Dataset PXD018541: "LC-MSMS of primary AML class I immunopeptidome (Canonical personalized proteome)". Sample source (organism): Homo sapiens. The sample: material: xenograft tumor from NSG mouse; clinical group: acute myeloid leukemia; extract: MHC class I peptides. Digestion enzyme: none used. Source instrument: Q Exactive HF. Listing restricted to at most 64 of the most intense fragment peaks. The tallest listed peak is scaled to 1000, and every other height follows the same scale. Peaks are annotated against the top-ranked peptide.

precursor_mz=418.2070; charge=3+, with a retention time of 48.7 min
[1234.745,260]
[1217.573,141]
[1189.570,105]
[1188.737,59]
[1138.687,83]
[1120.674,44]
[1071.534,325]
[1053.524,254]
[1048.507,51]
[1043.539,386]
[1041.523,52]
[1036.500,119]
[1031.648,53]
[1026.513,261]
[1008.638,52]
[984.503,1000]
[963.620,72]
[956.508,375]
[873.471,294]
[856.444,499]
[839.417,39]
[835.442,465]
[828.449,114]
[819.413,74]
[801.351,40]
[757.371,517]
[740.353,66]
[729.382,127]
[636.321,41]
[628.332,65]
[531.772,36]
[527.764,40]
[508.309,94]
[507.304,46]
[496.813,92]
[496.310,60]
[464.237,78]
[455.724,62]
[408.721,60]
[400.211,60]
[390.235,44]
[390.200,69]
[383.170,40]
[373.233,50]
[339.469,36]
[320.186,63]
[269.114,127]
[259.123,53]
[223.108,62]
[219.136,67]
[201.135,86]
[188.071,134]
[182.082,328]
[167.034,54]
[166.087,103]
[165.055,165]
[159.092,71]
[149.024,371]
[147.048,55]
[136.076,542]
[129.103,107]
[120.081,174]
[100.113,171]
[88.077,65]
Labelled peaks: Imm-Y at 136.076, Imm-W at 159.092, y(1) at 182.082, y(2) at 269.114, b(4) at 628.332, a(5) at 729.382, b(5)-NH3 at 740.353, b(5) at 757.371, a(6) at 828.449, b(6)-NH3 at 839.417, b(6) at 856.444, a(7) at 956.508, b(7) at 984.503, a(8) at 1043.539, b(8)-H2O at 1053.524, b(8) at 1071.534
Rank 1: RRWEEVQSY (confidence 0.99)
Mods: none | Calculated mass: 1251.5996 Da | Backbone bonds with an ion: 5 of 8 | Protein: Kinectin (KTN1, Q86UP2) | Observed mass: 1251.599 Da | Order not fixed by the main ion series: R1-E4